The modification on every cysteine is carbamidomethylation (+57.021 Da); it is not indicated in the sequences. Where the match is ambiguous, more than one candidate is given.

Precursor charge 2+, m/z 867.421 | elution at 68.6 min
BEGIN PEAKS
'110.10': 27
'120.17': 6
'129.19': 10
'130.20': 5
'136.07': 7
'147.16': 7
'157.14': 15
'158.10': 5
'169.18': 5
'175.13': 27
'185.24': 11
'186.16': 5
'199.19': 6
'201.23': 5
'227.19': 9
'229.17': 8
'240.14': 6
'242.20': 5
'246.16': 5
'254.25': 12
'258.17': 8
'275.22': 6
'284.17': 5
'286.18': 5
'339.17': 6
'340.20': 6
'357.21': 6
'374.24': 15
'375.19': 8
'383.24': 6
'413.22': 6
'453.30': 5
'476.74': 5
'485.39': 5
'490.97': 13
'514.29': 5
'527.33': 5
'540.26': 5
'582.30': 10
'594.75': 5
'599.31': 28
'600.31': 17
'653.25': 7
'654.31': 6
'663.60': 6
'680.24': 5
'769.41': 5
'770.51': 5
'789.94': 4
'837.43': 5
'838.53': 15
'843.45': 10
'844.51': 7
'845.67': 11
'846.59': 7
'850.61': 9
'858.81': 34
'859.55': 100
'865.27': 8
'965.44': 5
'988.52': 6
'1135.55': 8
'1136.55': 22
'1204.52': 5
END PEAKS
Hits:
1. RPETDAVSMLMEQAR | 99%
Molecular formula: C70H120N22O25S2
Backbone bonds with an ion: 7 of 14
Observed mass: 1732.827 Da
Order taken from the database: R1-P2, T4-D5, A6-V7, S8-E12
Interpreted peaks: 175.13: y1 | 246.16: y2 | 374.24: y3 | 965.44: y8 | 1135.55: y10 | 254.25: b2 | 383.24: b3 | 599.31: b5 | 769.41: b7 | 157.14: y1-H2O | 229.17: y2-NH3 | 357.21: y3-NH3 | 582.30: b5-NH3 | 653.25: b6-NH3 | 838.53: b8-H2O | 129.19: a1 | 858.81: precursor-H2O++

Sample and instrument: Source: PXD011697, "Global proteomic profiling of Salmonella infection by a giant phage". Sampled organism(s): Salmonella phage SPN3US. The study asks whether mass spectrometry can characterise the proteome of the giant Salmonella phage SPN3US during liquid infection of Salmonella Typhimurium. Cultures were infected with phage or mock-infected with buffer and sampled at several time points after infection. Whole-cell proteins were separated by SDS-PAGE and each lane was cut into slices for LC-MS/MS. Conditions of this sample: material: cells; medium: M9CA medium with glucose. enzyme=trypsin. Mass spectrometer: Orbitrap Fusion Lumos. Fragment masses are of low resolution, good to about 0.5 m/z.